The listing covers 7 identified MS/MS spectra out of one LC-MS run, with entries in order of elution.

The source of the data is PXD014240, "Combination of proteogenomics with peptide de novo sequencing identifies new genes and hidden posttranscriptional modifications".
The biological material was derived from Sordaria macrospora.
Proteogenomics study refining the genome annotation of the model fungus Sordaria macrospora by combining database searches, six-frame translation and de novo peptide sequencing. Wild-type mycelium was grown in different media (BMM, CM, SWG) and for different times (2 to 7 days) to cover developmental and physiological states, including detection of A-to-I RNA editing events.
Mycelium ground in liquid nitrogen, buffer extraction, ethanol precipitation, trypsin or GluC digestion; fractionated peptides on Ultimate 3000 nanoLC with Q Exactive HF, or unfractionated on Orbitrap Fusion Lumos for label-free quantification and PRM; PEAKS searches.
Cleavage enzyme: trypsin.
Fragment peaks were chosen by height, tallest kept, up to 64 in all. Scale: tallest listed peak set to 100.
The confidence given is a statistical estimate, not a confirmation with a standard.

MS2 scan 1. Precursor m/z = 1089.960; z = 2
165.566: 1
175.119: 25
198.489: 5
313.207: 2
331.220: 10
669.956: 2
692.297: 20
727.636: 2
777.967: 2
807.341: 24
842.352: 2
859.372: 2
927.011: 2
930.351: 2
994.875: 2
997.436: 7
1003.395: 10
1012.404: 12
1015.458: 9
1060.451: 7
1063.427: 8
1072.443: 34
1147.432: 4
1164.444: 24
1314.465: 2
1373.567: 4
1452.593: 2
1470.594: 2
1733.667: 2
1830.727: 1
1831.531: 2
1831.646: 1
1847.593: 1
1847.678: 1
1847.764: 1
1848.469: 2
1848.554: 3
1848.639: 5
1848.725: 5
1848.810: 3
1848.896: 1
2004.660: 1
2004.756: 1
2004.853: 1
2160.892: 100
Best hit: RYEQDDNGADGYGYEDRR
Estimated probability: 0.90
Other candidates: -
Explained intensity: 40% | Cleavages seen: 6 of 17 | Protein's organism: Sordaria macrospora
Marked peaks:
165.566: 1 = ?
175.119: 25 = y1
198.489: 5 = ?
313.207: 2 = y2-H2O
331.220: 10 = y2
669.956: 2 = ?
692.297: 20 = b5
727.636: 2 = ?
777.967: 2 = ?
807.341: 24 = b6
842.352: 2 = ?
859.372: 2 = ?
927.011: 2 = ?
930.351: 2 = ?
994.875: 2 = ?
997.436: 7 = y8-H2O
1003.395: 10 = y17-NH3++
1012.404: 12 = ?
1015.458: 9 = y8
1060.451: 7 = ?
1063.427: 8 = ?
1072.443: 34 = ?
1147.432: 4 = b10-NH3
1164.444: 24 = b10
1314.465: 2 = ?
1373.567: 4 = ?
1452.593: 2 = ?
1470.594: 2 = y13-NH3
1733.667: 2 = b15
1830.727: 1 = ?
1831.531: 2 = ?
1831.646: 1 = b16-NH3
1847.593: 1 = ?
1847.678: 1 = ?
1847.764: 1 = ?
1848.469: 2 = ?
1848.554: 3 = ?
1848.639: 5 = ?
1848.725: 5 = b16
1848.810: 3 = ?
1848.896: 1 = ?
2004.660: 1 = ?
2004.756: 1 = b17
2004.853: 1 = ?
2160.892: 100 = ?

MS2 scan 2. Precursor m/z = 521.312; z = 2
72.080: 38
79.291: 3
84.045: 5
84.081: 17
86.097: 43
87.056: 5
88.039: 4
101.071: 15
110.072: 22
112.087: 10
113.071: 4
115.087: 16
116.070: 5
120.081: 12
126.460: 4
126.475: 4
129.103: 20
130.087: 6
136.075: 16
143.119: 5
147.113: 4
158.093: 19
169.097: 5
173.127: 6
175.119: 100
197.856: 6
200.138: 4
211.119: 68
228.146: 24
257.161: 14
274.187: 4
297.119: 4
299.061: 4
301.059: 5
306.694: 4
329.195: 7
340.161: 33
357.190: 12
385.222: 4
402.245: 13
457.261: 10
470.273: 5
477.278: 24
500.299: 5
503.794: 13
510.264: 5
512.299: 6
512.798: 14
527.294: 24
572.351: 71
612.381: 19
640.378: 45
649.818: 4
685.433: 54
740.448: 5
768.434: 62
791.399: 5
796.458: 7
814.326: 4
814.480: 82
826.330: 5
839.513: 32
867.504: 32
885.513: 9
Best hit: ARELGIQVR
Estimated probability: 0.99
Other candidates: -
Explained intensity: 78% | Cleavages seen: 7 of 8 | Protein's organism: Sordaria macrospora
Marked peaks:
72.080: 38 = imm V
79.291: 3 = ?
84.045: 5 = imm E-H2O
84.081: 17 = ?
86.097: 43 = imm L/I
87.056: 5 = ?
88.039: 4 = ?
101.071: 15 = imm Q
110.072: 22 = ?
112.087: 10 = imm R-NH3
113.071: 4 = ?
115.087: 16 = ?
116.070: 5 = ?
120.081: 12 = ?
126.460: 4 = ?
126.475: 4 = ?
129.103: 20 = ?
130.087: 6 = ?
136.075: 16 = ?
143.119: 5 = ?
147.113: 4 = ?
158.093: 19 = y1-NH3
169.097: 5 = ?
173.127: 6 = ?
175.119: 100 = y1
197.856: 6 = ?
200.138: 4 = ?
211.119: 68 = b2-NH3
228.146: 24 = b2
257.161: 14 = y2-NH3
274.187: 4 = y2
297.119: 4 = ?
299.061: 4 = ?
301.059: 5 = ?
306.694: 4 = ?
329.195: 7 = a3
340.161: 33 = b3-NH3
357.190: 12 = b3
385.222: 4 = y3-NH3
402.245: 13 = y3
457.261: 10 = ?
470.273: 5 = b4
477.278: 24 = y8-NH3++
500.299: 5 = ?
503.794: 13 = ?
510.264: 5 = b5-NH3
512.299: 6 = ?
512.798: 14 = precursor-NH3++
527.294: 24 = b5
572.351: 71 = y5
612.381: 19 = a6
640.378: 45 = b6
649.818: 4 = ?
685.433: 54 = y6
740.448: 5 = ?
768.434: 62 = b7
791.399: 5 = ?
796.458: 7 = y7-H2O
814.326: 4 = ?
814.480: 82 = y7
826.330: 5 = ?
839.513: 32 = a8
867.504: 32 = b8
885.513: 9 = ?

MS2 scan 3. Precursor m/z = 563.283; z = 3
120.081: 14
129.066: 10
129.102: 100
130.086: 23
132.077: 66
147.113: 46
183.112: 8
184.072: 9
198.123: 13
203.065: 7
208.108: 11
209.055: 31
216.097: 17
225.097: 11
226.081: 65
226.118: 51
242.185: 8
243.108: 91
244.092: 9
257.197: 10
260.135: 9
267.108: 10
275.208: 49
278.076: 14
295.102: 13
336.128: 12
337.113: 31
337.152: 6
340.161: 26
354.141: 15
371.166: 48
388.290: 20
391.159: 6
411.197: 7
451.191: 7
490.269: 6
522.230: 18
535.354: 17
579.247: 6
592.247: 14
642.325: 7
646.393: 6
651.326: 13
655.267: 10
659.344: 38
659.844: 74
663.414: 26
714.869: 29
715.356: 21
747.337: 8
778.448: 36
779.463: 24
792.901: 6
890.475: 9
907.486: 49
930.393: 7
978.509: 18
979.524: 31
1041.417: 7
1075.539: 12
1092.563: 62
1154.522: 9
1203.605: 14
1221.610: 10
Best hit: NQQPQNAEDQFIKK
Estimated probability: 0.99
Other candidates: -
Explained intensity: 66% | Cleavages seen: 11 of 13 | Protein's organism: Sordaria macrospora
Marked peaks:
120.081: 14 = imm F
129.066: 10 = ?
129.102: 100 = y1-H2O
130.086: 23 = y1-NH3
132.077: 66 = ?
147.113: 46 = y1
183.112: 8 = ?
184.072: 9 = ?
198.123: 13 = int. QP-CO
203.065: 7 = ?
208.108: 11 = ?
209.055: 31 = ?
216.097: 17 = int. DQ-CO
225.097: 11 = b2-H2O
226.081: 65 = b2-NH3
226.118: 51 = int. QP
242.185: 8 = int. IK
243.108: 91 = b2
244.092: 9 = int. DQ
257.197: 10 = y2-H2O
260.135: 9 = ?
267.108: 10 = ?
275.208: 49 = y2
278.076: 14 = ?
295.102: 13 = ?
336.128: 12 = ?
337.113: 31 = ?
337.152: 6 = ?
340.161: 26 = int. PQN
354.141: 15 = b3-NH3
371.166: 48 = b3
388.290: 20 = y3
391.159: 6 = int. DQF
411.197: 7 = int. PQNA
451.191: 7 = b4-NH3
490.269: 6 = ?
522.230: 18 = ?
535.354: 17 = y4
579.247: 6 = b5-NH3
592.247: 14 = ?
642.325: 7 = ?
646.393: 6 = y5-NH3
651.326: 13 = ?
655.267: 10 = int. PQNAED
659.344: 38 = y11++
659.844: 74 = ?
663.414: 26 = y5
714.869: 29 = y12-NH3++
715.356: 21 = ?
747.337: 8 = ?
778.448: 36 = y6
779.463: 24 = ?
792.901: 6 = ?
890.475: 9 = ?
907.486: 49 = y7
930.393: 7 = ?
978.509: 18 = y8
979.524: 31 = ?
1041.417: 7 = ?
1075.539: 12 = y9-NH3
1092.563: 62 = y9
1154.522: 9 = ?
1203.605: 14 = y10-NH3
1221.610: 10 = ?

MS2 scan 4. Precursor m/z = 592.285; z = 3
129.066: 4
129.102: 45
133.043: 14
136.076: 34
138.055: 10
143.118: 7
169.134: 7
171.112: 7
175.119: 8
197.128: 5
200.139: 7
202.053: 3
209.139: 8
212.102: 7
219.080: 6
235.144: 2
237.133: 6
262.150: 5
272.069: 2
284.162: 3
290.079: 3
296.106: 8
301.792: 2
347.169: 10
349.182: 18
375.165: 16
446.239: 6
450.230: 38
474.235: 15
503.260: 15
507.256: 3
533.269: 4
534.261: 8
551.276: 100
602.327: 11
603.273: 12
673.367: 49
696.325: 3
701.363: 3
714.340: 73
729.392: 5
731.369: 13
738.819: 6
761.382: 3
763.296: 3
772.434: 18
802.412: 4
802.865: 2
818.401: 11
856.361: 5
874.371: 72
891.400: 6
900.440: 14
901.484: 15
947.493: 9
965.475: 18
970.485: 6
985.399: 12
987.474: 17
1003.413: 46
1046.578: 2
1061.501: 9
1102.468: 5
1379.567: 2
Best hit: VAKPGGYVEC[+57.0215]YTTSSR
Estimated probability: 0.99
Other candidates: -
Explained intensity: 67% | Cleavages seen: 11 of 15
Marked peaks:
129.066: 4 = ?
129.102: 45 = ?
133.043: 14 = imm C(cam)
136.076: 34 = imm Y
138.055: 10 = ?
143.118: 7 = a2
169.134: 7 = ?
171.112: 7 = b2
175.119: 8 = y1
197.128: 5 = ?
200.139: 7 = int. AK
202.053: 3 = ?
209.139: 8 = ?
212.102: 7 = int. PGG
219.080: 6 = ?
235.144: 2 = ?
237.133: 6 = ?
262.150: 5 = y2
272.069: 2 = int. EC[+57.0215]-H2O
284.162: 3 = ?
290.079: 3 = int. EC[+57.0215]
296.106: 8 = ?
301.792: 2 = ?
347.169: 10 = ?
349.182: 18 = y3
375.165: 16 = int. PGGY
446.239: 6 = ?
450.230: 38 = y4
474.235: 15 = int. PGGYV
503.260: 15 = ?
507.256: 3 = ?
533.269: 4 = y5-H2O
534.261: 8 = ?
551.276: 100 = y5
602.327: 11 = ?
603.273: 12 = int. PGGYVE
673.367: 49 = b7
696.325: 3 = y6-H2O
701.363: 3 = ?
714.340: 73 = y6
729.392: 5 = ?
731.369: 13 = ?
738.819: 6 = y13++
761.382: 3 = ?
763.296: 3 = ?
772.434: 18 = b8
802.412: 4 = ?
802.865: 2 = y14++
818.401: 11 = ?
856.361: 5 = y7-H2O
874.371: 72 = y7
891.400: 6 = ?
900.440: 14 = ?
901.484: 15 = ?
947.493: 9 = ?
965.475: 18 = ?
970.485: 6 = ?
985.399: 12 = y8-H2O
987.474: 17 = ?
1003.413: 46 = y8
1046.578: 2 = ?
1061.501: 9 = b10
1102.468: 5 = ?
1379.567: 2 = ?

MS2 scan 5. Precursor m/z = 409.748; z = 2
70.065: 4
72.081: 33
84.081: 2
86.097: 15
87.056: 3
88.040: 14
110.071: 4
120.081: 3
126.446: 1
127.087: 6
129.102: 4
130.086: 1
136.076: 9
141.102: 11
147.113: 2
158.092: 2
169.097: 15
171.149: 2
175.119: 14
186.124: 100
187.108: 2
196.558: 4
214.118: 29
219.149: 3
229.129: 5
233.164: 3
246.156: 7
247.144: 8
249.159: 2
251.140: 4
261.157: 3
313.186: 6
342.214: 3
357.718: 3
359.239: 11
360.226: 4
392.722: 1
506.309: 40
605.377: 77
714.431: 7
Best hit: NVVFIAR
Estimated probability: 0.99
Other candidates: -
Explained intensity: 79% | Cleavages seen: 5 of 6 | Protein's organism: Sordaria macrospora
Marked peaks:
70.065: 4 = ?
72.081: 33 = imm V
84.081: 2 = ?
86.097: 15 = imm L/I
87.056: 3 = a1
88.040: 14 = ?
110.071: 4 = ?
120.081: 3 = imm F
126.446: 1 = ?
127.087: 6 = ?
129.102: 4 = ?
130.086: 1 = ?
136.076: 9 = ?
141.102: 11 = ?
147.113: 2 = ?
158.092: 2 = y1-NH3
169.097: 15 = ?
171.149: 2 = ?
175.119: 14 = y1
186.124: 100 = a2
187.108: 2 = ?
196.558: 4 = ?
214.118: 29 = b2
219.149: 3 = int. VF-CO
229.129: 5 = y2-NH3
233.164: 3 = int. FI-CO
246.156: 7 = y2
247.144: 8 = int. VF
249.159: 2 = ?
251.140: 4 = ?
261.157: 3 = int. FI
313.186: 6 = b3
342.214: 3 = y3-NH3
357.718: 3 = ?
359.239: 11 = y3
360.226: 4 = int. VFI
392.722: 1 = ?
506.309: 40 = y4
605.377: 77 = y5
714.431: 7 = ?

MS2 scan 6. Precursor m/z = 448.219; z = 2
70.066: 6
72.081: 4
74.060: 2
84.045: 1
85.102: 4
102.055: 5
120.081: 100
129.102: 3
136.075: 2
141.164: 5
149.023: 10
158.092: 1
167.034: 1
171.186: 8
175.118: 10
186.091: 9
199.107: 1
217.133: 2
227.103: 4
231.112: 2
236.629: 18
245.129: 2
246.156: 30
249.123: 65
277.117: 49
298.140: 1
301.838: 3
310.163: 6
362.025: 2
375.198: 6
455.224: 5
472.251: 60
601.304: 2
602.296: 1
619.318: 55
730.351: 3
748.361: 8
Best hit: FEFPEAR
Estimated probability: 0.99
Other candidates: -
Explained intensity: 89% | Cleavages seen: 6 of 6 | Protein's organism: Sordaria macrospora
Marked peaks:
70.066: 6 = imm P
72.081: 4 = ?
74.060: 2 = ?
84.045: 1 = imm E-H2O
85.102: 4 = ?
102.055: 5 = imm E
120.081: 100 = imm F
129.102: 3 = ?
136.075: 2 = ?
141.164: 5 = ?
149.023: 10 = ?
158.092: 1 = y1-NH3
167.034: 1 = ?
171.186: 8 = ?
175.118: 10 = y1
186.091: 9 = ?
199.107: 1 = int. PE-CO
217.133: 2 = int. FP-CO
227.103: 4 = int. PE
231.112: 2 = ?
236.629: 18 = y4++
245.129: 2 = int. FP
246.156: 30 = y2
249.123: 65 = a2
277.117: 49 = b2
298.140: 1 = int. PEA
301.838: 3 = ?
310.163: 6 = y5++
362.025: 2 = ?
375.198: 6 = y3
455.224: 5 = y4-NH3
472.251: 60 = y4
601.304: 2 = y5-H2O
602.296: 1 = y5-NH3
619.318: 55 = y5
730.351: 3 = y6-H2O
748.361: 8 = y6

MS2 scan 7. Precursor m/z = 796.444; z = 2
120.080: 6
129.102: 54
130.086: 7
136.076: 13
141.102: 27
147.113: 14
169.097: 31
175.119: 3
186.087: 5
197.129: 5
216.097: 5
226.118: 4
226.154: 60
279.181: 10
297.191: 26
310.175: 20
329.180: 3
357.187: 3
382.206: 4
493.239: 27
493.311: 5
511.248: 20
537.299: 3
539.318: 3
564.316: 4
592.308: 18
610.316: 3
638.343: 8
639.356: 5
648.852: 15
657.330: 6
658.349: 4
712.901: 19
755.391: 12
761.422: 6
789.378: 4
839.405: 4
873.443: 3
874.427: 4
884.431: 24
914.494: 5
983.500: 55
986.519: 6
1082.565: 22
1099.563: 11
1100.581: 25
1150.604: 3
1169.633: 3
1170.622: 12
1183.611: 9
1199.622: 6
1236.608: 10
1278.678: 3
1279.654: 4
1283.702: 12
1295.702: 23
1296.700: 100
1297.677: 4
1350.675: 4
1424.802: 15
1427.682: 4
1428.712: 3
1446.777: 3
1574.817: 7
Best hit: APKPVGQYITNIYK
Estimated probability: 0.99
Other candidates: -
Explained intensity: 36% | Cleavages seen: 9 of 13 | Protein's organism: Sordaria macrospora
Marked peaks:
120.080: 6 = ?
129.102: 54 = y1-H2O
130.086: 7 = y1-NH3
136.076: 13 = imm Y
141.102: 27 = a2
147.113: 14 = y1
169.097: 31 = b2
175.119: 3 = ?
186.087: 5 = ?
197.129: 5 = ?
216.097: 5 = ?
226.118: 4 = ?
226.154: 60 = ?
279.181: 10 = b3-H2O
297.191: 26 = b3
310.175: 20 = y2
329.180: 3 = int. ITN
357.187: 3 = ?
382.206: 4 = int. PVGQ
493.239: 27 = ?
493.311: 5 = b5
511.248: 20 = ?
537.299: 3 = y4
539.318: 3 = ?
564.316: 4 = ?
592.308: 18 = ?
610.316: 3 = ?
638.343: 8 = y5
639.356: 5 = y11-H2O++
648.852: 15 = ?
657.330: 6 = ?
658.349: 4 = int. PVGQYI
712.901: 19 = ?
755.391: 12 = ?
761.422: 6 = ?
789.378: 4 = ?
839.405: 4 = ?
873.443: 3 = ?
874.427: 4 = ?
884.431: 24 = ?
914.494: 5 = y7
983.500: 55 = ?
986.519: 6 = ?
1082.565: 22 = y9-NH3
1099.563: 11 = y9
1100.581: 25 = ?
1150.604: 3 = ?
1169.633: 3 = b11
1170.622: 12 = ?
1183.611: 9 = ?
1199.622: 6 = ?
1236.608: 10 = ?
1278.678: 3 = y11-NH3
1279.654: 4 = ?
1283.702: 12 = ?
1295.702: 23 = y11
1296.700: 100 = ?
1297.677: 4 = ?
1350.675: 4 = ?
1424.802: 15 = ?
1427.682: 4 = ?
1428.712: 3 = ?
1446.777: 3 = ?
1574.817: 7 = ?